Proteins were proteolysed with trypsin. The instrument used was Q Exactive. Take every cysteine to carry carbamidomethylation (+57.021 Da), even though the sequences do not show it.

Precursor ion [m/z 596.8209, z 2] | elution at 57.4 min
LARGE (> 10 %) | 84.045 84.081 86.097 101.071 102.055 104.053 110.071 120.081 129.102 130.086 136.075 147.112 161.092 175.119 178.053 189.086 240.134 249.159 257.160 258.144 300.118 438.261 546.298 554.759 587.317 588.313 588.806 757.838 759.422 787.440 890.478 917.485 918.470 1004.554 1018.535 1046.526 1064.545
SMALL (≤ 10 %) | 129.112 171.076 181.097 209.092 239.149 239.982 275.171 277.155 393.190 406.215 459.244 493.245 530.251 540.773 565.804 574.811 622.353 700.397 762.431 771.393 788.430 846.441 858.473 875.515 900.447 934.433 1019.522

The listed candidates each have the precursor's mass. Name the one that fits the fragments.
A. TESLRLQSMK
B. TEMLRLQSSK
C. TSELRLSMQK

It's C: TSELRLSMQK. Totals of matched b and y ions: 9 for A, 3 for B and 15 for C.

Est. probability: 0.99
Assigned peaks:
imm(E-H2O) 84.045
imm(K-NH3) 84.081
imm(L/I) 86.097
imm(Q) 101.071
imm(E) 102.055
imm(M) 104.053
y1-H2O 129.102
y1-NH3 130.086
y1 147.112
a2 161.092
b2-H2O 171.076
b2 189.086
y2-H2O 257.160
y2-NH3 258.144
y2 275.171
b3-H2O 300.118
y3 406.215
y7 2+ 438.261
y4 493.245
y9 2+ 546.298
b5 587.317
p-NH3 2+ 588.313
b6 700.397
y6 762.431
b7 787.440
y7-NH3 858.473
y7 875.515
a8 890.478
b8-H2O 900.447
b8 918.470
y8 1004.554
a9 1018.535
b9 1046.526